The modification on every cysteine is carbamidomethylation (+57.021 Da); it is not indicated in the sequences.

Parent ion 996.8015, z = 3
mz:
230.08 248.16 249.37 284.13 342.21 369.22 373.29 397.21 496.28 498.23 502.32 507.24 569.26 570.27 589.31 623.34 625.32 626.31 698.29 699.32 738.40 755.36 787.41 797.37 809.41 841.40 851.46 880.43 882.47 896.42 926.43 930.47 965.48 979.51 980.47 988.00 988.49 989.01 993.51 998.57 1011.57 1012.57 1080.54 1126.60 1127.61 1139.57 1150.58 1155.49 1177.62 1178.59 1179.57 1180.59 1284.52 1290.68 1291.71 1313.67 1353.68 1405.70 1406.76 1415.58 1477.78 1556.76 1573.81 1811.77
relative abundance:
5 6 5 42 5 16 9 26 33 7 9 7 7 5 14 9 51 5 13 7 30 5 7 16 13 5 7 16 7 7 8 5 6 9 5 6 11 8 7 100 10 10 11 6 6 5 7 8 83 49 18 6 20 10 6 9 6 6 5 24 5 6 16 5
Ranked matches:
1. SHCIAEVENDEMPADLPSLAADFVESK(me): 70%
2. SHCIAEVENDEMPADLPSLAADFVE(me)SK: 10%
Measured neutral mass: 2987.383 Da
Identified fragments for the leading candidate:
248.16 y2
284.13 internal PAD
397.21 internal PADL
569.26 b5
589.31 y11++
623.34 y5
698.29 b6
787.41 y15++
797.37 b7
809.41 y7
880.43 y8
993.51 y9
1080.54 y10
1155.49 b10
1177.62 y11
1284.52 b11
1290.68 y12
1405.70 y13
1415.58 b12
1556.76 y15-NH3
1573.81 y15
1811.77 b16

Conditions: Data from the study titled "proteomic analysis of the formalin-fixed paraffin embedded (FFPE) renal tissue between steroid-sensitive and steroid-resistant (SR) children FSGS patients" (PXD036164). Organism: Homo sapiens. Conditions of this sample: material: kidney biopsy, formalin-fixed paraffin-embedded; clinical group: focal segmental glomerulosclerosis (children). The protease used was trypsin. Setup: Q Exactive HF, HCD.